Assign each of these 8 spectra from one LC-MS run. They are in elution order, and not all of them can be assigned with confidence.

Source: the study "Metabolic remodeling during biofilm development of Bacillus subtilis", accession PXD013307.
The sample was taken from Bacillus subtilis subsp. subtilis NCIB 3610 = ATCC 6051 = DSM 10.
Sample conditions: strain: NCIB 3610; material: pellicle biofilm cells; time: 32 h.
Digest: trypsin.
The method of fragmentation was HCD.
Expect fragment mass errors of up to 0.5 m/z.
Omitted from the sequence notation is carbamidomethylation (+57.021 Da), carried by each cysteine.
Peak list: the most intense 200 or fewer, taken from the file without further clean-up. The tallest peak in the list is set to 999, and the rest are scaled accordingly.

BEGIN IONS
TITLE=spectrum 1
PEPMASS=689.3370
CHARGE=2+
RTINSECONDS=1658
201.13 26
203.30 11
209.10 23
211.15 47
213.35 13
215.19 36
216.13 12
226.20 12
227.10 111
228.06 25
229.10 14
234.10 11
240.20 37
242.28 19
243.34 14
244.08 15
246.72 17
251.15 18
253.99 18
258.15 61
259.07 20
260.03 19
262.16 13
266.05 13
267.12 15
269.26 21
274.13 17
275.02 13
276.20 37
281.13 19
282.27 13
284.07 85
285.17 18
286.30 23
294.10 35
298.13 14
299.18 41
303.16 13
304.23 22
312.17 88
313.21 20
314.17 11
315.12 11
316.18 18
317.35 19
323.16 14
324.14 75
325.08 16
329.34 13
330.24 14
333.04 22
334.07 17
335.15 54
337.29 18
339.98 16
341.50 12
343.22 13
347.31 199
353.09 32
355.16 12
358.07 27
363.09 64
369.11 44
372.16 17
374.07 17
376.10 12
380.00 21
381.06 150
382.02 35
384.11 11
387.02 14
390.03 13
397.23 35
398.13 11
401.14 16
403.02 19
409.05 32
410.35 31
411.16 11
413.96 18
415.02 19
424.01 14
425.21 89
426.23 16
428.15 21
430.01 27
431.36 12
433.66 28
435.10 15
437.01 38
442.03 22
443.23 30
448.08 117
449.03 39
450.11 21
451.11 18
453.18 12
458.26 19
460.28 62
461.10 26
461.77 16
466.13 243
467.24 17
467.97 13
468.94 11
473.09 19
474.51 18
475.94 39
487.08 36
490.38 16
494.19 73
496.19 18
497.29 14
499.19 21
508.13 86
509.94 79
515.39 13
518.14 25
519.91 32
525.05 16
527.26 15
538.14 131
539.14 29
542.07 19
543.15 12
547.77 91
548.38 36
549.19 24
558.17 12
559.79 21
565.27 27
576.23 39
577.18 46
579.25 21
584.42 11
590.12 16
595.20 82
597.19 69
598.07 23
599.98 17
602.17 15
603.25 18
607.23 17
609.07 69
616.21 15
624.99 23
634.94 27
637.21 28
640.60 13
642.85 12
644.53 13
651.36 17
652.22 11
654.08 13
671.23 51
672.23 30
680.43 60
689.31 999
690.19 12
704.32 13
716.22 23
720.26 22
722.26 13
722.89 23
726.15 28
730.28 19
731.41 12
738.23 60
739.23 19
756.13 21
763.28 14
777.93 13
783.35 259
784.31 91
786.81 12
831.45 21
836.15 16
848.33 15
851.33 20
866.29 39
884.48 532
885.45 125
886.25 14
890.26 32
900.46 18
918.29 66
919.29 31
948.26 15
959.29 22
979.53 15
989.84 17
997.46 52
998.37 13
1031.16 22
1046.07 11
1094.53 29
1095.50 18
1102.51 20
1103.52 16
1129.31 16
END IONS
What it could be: {"EN(-17.03)GPITGEHIAEK": "moderate"}
Marked peaks:
884.48: y8
783.35: y7
466.13: a5
347.31: y3
381.06: b4
885.45: y8 isotope
227.10: b2
784.31: y7 isotope
547.77: y10++
284.07: b3
595.20: b6
494.19: b5
597.19: y5
918.29: b9
363.09: b4-H2O
460.28: y4
258.15: y2-H2O
680.43: prec-H2O++
997.46: y9
577.18: b6-H2O
276.20: y2
382.02: b4 isotope
353.09: a4
919.29: b9 isotope
1094.53: y10
461.10: y4 isotope
598.07: y5 isotope
1102.51: b11
1095.50: y10 isotope
1103.52: b11 isotope
979.53: y9-H2O
763.28: b8-H2O
998.37: y9 isotope
266.05: b3-H2O

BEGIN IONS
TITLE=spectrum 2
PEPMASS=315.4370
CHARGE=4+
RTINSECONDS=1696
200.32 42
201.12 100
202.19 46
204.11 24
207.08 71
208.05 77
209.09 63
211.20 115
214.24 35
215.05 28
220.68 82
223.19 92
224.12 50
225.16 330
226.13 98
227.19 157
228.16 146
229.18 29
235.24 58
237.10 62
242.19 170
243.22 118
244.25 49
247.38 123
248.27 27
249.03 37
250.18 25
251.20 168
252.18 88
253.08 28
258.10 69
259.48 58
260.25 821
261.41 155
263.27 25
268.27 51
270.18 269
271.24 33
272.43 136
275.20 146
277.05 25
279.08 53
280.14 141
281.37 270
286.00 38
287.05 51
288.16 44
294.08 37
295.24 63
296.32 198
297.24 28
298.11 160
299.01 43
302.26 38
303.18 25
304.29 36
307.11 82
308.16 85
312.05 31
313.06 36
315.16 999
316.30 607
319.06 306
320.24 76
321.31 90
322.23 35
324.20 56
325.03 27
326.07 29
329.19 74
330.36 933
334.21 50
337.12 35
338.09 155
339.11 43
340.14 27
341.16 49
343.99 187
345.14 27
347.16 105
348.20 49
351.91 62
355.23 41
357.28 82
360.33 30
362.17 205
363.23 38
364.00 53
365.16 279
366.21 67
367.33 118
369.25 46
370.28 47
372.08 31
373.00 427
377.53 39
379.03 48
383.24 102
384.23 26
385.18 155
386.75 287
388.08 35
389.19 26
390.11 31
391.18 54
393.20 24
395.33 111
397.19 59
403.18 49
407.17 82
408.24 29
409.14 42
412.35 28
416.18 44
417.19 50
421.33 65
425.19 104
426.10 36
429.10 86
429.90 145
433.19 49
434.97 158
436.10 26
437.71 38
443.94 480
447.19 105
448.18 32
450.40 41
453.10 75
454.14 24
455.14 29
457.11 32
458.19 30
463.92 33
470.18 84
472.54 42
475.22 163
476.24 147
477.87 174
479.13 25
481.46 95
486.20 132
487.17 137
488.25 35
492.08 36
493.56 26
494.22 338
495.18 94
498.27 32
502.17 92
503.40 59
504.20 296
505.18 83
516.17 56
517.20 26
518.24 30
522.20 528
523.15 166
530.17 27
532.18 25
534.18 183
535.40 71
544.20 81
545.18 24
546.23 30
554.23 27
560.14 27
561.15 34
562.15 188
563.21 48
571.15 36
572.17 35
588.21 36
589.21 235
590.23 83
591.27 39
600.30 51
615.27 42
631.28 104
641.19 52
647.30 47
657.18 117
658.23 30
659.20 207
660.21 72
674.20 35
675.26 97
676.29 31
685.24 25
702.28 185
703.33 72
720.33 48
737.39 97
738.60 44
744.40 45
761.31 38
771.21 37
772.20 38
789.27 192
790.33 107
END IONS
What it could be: {"PSISHHLNILK": "very high"}
Modified residues: none | Formula: C57H95N17O15 | Cleavages seen: 7 of 10 | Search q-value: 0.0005 | Organism: Bacillus subtilis
Marked peaks:
330.36: b6++
260.25: y2
522.20: b5
443.94: b8++
373.00: y3
386.75: b7++
659.20: b6
523.15: b5 isotope
298.11: b3
385.18: b4
487.17: y4
737.39: y6
481.46: y8++
660.21: b6 isotope
488.25: y4 isotope

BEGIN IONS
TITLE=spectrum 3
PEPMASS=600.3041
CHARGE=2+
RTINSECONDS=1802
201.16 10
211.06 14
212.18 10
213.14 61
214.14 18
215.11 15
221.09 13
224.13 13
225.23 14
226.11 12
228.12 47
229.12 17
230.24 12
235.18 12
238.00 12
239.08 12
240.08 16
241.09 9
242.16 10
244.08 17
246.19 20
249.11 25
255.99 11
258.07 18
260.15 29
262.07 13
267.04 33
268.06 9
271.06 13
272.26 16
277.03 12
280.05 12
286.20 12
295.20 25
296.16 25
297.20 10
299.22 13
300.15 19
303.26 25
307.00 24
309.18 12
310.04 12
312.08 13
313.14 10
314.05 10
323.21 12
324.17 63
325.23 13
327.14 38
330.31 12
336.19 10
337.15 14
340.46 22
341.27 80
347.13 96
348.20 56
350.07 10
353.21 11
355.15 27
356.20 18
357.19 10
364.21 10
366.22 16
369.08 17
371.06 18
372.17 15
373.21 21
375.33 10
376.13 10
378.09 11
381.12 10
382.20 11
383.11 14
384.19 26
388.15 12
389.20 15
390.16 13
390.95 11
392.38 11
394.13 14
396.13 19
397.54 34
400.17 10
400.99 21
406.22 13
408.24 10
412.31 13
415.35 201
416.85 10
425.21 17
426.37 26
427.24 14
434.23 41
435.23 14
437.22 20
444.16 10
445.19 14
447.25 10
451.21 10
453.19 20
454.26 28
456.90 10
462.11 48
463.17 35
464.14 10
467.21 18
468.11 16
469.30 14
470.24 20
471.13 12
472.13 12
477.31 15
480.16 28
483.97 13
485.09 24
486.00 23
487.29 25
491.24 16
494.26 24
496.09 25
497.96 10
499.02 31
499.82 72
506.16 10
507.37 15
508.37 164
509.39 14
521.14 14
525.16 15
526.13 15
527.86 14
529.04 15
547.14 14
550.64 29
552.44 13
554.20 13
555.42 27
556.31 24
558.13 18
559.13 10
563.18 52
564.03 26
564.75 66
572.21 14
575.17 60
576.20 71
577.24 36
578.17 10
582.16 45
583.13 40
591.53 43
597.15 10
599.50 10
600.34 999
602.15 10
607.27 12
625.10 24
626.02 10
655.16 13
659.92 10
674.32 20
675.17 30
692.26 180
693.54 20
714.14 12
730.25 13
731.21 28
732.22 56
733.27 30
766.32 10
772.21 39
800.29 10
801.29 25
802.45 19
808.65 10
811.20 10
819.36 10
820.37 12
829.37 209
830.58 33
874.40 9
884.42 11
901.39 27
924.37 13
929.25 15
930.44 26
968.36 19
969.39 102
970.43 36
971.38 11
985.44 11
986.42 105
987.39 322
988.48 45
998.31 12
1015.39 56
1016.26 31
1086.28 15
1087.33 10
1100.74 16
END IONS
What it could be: {"ALWHEEMKR": "very high"}
Modified residues: none | Formula: C53H82N16O14S | Cleavages seen: 6 of 8 | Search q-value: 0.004 | Organism: Bacillus subtilis
Marked peaks:
829.37: y6
415.35: y6++
692.26: y5
508.37: y7++
564.75: y8++
1015.39: y7
563.18: y4
591.53: prec-H2O++
434.23: y3
1016.26: y7 isotope
480.16: a4
435.23: y3 isotope
766.32: b6

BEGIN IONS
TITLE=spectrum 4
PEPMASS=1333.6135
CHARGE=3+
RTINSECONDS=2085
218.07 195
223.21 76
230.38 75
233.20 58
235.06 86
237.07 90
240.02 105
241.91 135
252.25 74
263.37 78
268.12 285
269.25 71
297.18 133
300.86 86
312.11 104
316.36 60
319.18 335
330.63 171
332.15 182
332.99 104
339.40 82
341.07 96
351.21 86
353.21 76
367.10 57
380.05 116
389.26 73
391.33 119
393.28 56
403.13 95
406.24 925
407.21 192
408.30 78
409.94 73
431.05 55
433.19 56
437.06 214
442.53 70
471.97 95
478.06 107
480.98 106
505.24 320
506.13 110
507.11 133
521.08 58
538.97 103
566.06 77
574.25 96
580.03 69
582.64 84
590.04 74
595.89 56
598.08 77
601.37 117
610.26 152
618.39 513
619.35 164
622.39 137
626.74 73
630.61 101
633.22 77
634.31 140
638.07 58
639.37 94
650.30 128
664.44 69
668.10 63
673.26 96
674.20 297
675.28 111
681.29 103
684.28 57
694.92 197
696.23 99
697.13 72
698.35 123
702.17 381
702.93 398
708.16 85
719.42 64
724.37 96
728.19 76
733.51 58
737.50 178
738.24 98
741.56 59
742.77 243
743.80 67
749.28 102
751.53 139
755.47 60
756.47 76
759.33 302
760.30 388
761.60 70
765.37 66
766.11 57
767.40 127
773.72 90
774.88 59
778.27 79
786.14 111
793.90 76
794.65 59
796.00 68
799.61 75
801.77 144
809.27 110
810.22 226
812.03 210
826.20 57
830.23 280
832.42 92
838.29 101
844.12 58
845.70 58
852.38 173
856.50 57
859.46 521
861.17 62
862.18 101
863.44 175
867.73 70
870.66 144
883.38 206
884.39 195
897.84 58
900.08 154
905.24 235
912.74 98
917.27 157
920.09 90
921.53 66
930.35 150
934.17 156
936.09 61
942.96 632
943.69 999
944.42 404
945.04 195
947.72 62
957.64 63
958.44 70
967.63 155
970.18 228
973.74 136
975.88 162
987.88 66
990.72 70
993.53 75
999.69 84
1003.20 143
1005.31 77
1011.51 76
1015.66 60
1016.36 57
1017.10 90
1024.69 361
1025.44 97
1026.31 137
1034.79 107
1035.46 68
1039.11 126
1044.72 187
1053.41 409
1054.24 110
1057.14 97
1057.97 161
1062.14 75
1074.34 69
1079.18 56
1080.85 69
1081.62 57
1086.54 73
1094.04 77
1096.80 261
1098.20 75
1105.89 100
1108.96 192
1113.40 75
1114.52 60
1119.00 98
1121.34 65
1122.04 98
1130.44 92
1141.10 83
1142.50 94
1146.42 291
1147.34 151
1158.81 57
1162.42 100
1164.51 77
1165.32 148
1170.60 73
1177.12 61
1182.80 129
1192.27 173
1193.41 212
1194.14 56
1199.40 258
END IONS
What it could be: {"GICSM(+15.99)HGASYEYTYEQGYPAVVNHPAETNHLVSTAK via the M+1 peak": "high", "GICSM(+15.99)HGASYEYTYEQGYPAVVN(+0.98)HPAETNHLVSTAK": "very low"}
Deamidation and a 13C precursor both add about 1 Da.
Modified residues: oxidation on M5 | Formula: C174H257N47O58S2 | Cleavages seen: 15 of 35 | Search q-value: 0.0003 | Organism: Bacillus subtilis
Marked peaks under the best match:
406.24: y4
942.96: y18++
618.39: y6
1053.41: y20++
702.17: b6
1024.69: y19++
319.18: y3
505.24: y5
759.33: b7
830.23: b8
218.07: y2
407.21: y4 isotope
619.35: y6 isotope
917.27: b9
506.13: y5 isotope
1105.89: b19++
1170.60: y11
755.47: y7

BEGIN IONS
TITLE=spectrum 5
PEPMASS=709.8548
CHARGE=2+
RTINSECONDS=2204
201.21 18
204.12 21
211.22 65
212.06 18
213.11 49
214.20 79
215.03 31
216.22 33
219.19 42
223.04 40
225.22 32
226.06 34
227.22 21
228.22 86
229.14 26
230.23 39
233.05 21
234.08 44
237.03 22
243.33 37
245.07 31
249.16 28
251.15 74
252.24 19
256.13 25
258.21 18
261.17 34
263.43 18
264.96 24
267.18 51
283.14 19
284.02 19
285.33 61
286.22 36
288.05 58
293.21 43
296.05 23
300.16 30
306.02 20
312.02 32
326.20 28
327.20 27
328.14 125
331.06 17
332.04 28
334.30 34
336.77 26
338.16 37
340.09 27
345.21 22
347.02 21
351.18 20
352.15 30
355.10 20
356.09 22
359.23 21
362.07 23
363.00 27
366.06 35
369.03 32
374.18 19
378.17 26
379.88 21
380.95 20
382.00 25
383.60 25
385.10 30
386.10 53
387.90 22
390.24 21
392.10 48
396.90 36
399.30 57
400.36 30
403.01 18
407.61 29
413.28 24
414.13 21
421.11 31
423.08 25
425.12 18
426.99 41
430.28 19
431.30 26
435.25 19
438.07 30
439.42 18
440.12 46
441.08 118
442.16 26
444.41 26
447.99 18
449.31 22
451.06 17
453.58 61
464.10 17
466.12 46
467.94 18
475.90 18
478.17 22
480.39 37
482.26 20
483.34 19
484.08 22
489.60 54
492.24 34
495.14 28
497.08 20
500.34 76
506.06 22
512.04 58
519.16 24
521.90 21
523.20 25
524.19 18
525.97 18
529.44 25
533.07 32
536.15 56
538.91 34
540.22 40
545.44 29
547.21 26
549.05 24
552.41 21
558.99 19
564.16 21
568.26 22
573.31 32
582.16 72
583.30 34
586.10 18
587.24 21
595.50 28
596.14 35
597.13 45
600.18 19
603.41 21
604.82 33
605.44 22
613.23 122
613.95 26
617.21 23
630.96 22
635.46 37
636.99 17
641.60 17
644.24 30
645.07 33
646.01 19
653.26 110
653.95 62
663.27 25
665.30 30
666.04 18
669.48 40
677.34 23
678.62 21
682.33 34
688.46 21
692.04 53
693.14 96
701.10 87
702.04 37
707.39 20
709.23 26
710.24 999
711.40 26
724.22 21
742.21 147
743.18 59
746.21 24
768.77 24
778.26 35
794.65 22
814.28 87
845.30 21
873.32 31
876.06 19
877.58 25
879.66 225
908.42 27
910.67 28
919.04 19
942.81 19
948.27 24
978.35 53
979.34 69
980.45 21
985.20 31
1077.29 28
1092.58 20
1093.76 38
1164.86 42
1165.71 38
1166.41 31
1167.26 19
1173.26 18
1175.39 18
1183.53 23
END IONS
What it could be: {"LPDDVHELSTHR": "very high"}
Modified residues: none | Formula: C60H95N19O21 | Cleavages seen: 9 of 11 | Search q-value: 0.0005 | Organism: Bacillus subtilis
Marked peaks:
879.66: y7
742.21: y6
613.23: y5
441.08: b4
653.26: y11++
701.10: prec-H2O++
500.34: y4
211.22: b2
743.18: y6 isotope
978.35: y8
540.22: b5
312.02: y2
326.20: b3
442.16: b4 isotope
423.08: b4-H2O
677.34: b6

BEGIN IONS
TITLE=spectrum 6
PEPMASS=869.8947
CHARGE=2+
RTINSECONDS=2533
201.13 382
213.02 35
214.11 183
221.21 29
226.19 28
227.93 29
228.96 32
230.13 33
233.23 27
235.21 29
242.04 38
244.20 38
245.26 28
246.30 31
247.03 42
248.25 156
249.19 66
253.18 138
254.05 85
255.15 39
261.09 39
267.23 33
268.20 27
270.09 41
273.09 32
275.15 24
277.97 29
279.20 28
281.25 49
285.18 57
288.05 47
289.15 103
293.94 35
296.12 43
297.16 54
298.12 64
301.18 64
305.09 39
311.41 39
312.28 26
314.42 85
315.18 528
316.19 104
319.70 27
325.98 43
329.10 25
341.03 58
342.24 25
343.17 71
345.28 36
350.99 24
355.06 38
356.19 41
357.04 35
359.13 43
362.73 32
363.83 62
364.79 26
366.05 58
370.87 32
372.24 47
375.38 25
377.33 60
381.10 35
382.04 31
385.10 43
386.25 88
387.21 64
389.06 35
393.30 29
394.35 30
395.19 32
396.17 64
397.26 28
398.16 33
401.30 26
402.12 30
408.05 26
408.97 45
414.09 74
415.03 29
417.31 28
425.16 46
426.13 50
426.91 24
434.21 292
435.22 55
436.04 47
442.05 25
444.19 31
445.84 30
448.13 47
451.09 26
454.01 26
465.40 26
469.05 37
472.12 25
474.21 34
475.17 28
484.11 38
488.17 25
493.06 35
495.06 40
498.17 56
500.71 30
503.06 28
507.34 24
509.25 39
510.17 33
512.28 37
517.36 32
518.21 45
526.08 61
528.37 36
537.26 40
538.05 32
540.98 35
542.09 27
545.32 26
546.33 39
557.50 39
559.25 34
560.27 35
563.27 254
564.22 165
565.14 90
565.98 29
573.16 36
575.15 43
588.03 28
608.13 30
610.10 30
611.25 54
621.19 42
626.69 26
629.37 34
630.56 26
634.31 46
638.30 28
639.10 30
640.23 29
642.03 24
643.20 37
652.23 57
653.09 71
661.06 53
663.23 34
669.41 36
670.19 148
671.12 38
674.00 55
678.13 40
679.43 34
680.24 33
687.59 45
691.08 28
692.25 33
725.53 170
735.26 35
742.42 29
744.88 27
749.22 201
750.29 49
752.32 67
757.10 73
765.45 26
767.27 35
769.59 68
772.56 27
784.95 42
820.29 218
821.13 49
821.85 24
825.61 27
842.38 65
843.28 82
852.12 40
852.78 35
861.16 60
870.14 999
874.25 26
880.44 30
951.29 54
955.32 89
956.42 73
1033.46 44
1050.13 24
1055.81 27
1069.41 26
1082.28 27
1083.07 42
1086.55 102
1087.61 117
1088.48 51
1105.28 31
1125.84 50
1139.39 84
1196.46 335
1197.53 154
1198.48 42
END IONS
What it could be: {"TVNVEGGMMAWEGETK": "very high"}
Modified residues: none | Formula: C73H115N19O26S2 | Cleavages seen: 12 of 15 | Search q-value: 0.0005 | Organism: Bacillus subtilis
Marked peaks:
315.18: b3
201.13: b2
1196.46: y11
434.21: y4
563.27: y5
820.29: y7
749.22: y6
248.25: y2
1197.53: y11 isotope
386.25: a4
1139.39: y10
414.09: b4
298.12: b3-NH3
396.17: b4-H2O
861.16: prec-H2O++
377.33: y3
435.22: y4 isotope
297.16: b3-H2O
951.29: y8
750.29: y6 isotope
821.13: y7 isotope
230.13: y2-H2O
415.03: b4 isotope

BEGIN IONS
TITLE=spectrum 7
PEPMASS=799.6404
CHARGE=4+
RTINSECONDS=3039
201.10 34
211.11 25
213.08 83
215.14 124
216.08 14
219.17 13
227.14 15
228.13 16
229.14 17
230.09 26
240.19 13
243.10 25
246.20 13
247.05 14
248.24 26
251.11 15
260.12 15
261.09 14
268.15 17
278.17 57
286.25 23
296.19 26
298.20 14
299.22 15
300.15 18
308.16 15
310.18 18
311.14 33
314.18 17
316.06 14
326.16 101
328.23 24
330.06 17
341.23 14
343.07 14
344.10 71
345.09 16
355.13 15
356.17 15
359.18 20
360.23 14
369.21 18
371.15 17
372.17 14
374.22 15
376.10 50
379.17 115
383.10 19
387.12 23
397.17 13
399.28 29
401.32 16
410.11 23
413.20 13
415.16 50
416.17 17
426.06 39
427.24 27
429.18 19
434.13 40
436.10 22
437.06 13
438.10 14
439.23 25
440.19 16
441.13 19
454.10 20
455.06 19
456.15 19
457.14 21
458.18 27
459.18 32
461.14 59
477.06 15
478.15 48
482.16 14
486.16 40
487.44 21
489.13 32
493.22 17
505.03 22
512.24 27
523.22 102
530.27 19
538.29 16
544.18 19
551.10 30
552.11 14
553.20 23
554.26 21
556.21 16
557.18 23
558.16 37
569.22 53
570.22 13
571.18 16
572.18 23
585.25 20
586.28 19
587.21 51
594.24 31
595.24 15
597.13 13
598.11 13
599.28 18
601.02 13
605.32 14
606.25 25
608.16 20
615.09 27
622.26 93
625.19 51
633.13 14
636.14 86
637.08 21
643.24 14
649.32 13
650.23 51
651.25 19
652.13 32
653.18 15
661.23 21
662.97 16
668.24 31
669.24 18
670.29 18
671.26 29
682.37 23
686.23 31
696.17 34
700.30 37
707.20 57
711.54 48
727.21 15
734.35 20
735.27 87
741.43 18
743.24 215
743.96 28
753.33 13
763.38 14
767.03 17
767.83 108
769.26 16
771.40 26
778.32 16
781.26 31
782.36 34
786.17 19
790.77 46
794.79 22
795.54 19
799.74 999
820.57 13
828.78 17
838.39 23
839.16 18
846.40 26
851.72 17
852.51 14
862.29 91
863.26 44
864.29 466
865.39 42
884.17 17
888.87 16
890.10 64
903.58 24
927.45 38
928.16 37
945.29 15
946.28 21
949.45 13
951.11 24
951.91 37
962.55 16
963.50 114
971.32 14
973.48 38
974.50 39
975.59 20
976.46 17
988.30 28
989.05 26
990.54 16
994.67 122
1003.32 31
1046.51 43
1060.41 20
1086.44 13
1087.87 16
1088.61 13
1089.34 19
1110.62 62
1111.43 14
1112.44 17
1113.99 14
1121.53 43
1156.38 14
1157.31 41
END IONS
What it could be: {"DVEAINAGLHGIDITSPTYDHLPDTDWTK via the M+1 peak": "very high"}
Modified residues: none | Formula: C141H212N36O49 | Cleavages seen: 9 of 28 | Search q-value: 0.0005 | Organism: Bacillus subtilis
Marked peaks:
215.14: b2
862.29: y7
344.10: b3
890.10: y24+++
1110.62: b21++
650.23: y5
415.16: b4
863.26: y7 isotope
434.13: y3
651.25: y5 isotope
416.17: b4 isotope
1112.44: y9

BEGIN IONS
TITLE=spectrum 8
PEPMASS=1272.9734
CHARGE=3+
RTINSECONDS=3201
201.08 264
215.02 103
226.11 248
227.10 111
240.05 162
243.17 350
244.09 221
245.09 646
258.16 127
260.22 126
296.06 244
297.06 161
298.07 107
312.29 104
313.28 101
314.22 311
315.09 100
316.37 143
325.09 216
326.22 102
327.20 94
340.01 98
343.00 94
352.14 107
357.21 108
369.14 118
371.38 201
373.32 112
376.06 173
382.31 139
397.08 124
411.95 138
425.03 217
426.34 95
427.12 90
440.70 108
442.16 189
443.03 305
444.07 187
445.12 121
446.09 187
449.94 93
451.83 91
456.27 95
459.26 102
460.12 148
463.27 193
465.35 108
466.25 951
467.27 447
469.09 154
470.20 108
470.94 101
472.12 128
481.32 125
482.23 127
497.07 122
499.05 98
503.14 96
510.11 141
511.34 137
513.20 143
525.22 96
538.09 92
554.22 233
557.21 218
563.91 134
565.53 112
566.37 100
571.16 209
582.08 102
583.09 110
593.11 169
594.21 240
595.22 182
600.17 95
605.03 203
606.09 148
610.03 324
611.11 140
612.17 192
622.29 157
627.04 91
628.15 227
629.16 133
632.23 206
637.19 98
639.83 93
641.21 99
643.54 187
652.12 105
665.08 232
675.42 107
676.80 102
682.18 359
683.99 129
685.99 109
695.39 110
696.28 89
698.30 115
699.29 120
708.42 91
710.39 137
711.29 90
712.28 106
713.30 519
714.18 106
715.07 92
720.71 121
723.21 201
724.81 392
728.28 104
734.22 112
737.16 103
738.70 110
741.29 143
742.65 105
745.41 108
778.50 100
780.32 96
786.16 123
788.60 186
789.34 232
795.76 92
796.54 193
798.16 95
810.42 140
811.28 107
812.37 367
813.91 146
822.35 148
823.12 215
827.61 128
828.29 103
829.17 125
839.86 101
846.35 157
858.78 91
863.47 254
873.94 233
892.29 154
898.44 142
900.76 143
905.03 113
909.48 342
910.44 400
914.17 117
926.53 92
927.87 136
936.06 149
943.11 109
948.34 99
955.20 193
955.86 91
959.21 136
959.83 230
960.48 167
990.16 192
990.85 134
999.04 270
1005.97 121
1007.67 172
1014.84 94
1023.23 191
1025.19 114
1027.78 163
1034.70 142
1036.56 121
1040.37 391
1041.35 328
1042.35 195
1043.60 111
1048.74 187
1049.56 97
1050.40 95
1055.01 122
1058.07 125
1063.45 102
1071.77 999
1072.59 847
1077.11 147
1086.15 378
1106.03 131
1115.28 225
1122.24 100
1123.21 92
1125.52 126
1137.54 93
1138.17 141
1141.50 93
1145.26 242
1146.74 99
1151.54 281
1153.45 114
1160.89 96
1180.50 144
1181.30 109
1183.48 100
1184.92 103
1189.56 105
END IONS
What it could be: {"EALEQGLSNVENGGGAFPQVAGIEYTFTLNNKPGHR via the M+2 peak": "high", "EALEQGLSNVEN(+0.98)GGGAFPQVAGIEYTFTLNNKPGHR via the M+1 peak": "very low"}
Deamidation and a 13C precursor both add about 1 Da.
Modified residues: none | Formula: C167H256N48O55 | Cleavages seen: 15 of 35 | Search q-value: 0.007 | Organism: Bacillus subtilis
Marked peaks under the best match:
1071.77: y19++
466.25: y4
909.48: y16++
314.22: b3
443.03: b4
201.08: b2
1145.26: y20++
594.21: y5
822.35: y7
741.29: b7
1036.56: y9
369.14: y3
312.29: y2
1183.48: y10
708.42: y6